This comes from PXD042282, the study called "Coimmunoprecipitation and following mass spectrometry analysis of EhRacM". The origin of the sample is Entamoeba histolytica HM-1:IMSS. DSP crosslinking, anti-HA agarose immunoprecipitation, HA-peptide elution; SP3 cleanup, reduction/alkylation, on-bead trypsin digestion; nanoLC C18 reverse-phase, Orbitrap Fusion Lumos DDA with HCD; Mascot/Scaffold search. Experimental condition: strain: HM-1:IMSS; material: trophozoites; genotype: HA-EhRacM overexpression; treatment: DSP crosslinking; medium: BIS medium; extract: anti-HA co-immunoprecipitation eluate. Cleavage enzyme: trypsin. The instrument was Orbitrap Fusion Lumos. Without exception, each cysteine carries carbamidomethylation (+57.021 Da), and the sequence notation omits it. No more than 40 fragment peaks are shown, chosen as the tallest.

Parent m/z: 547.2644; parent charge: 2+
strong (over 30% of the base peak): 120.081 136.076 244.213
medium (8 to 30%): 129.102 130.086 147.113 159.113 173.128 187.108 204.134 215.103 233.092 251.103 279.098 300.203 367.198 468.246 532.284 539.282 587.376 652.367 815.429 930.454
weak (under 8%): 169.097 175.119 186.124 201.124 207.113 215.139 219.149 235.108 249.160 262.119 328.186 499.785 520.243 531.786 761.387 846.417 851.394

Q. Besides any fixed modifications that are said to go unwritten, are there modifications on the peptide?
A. No.

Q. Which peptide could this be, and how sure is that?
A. YDYIATYGK
Posterior probability: 0.99
Also possible: none

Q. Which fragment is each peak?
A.
129.102 y1-18
130.086 y1-17
136.076 imm Y
147.113 y1
186.124 y2-18
187.108 y2-17
204.134 y2
251.103 a2
279.098 b2
367.198 y3
468.246 y4
539.282 y5
652.367 y6
815.429 y7
930.454 y8

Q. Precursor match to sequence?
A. The calculated value is m/z 547.2637, and the resulting error is +1.3 ppm.

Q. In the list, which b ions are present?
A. b2.

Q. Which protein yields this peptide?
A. SH3 domain-containing protein (EHI_167940, C4MBA4), residues 154 to 162.